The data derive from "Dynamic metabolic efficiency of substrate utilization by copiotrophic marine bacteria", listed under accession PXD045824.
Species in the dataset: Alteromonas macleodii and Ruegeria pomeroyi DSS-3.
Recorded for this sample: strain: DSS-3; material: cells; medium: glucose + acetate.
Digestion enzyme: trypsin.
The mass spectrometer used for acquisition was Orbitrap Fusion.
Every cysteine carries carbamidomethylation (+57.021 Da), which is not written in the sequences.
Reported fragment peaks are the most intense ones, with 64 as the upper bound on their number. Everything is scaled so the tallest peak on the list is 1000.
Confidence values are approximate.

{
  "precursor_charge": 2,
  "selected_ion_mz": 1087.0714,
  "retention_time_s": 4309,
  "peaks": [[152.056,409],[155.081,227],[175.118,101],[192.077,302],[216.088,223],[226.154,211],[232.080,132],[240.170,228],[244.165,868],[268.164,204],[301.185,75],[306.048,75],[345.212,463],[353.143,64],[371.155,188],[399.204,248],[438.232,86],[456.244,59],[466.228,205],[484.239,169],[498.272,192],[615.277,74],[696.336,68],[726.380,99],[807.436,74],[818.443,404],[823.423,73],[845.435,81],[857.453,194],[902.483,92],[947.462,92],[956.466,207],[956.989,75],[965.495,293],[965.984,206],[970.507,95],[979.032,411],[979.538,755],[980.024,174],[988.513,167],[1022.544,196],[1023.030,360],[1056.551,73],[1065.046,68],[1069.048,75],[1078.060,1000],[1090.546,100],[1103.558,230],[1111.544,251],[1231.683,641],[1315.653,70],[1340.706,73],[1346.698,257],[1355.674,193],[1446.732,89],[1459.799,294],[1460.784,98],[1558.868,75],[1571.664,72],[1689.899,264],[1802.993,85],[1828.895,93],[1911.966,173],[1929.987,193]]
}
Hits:
1. ESPGIMVIDKREPGGYVTPK (0.99)
Modifications: none; Elemental formula: C96H157N25O30S; Precursor mass error: +1.5 ppm; Bond coverage: 11 of 19; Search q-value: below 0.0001; Protein match: Aspartate-semialdehyde dehydrogenase (asd, Q5LM52); Precursor neutral mass: 2172.128 Da; Residues the ladder does not order: P3-G4, K10-E12, P13-V17, P19-K20
Matched peaks:
int PG	155.081
y2-H2O	226.154
y2	244.165
int PGI	268.164
y3	345.212
b4-H2O	353.143
b4	371.155
int PGIM	399.204
a5	456.244
b5-H2O	466.228
b5	484.239
int PGIMV	498.272
b6	615.277
b7-H2O	696.336
y8	818.443
b18-NH3++	956.989
b18++	965.495
y18-NH3++	970.507
y18++	979.032
y18++ isotope	979.538
y19++	1022.544
precursor-H2O++	1078.060
y11	1231.683
y12	1346.698
b12	1355.674
y13	1459.799
y14	1558.868
y15	1689.899
y16	1802.993
b17	1828.895
b18-H2O	1911.966
b18	1929.987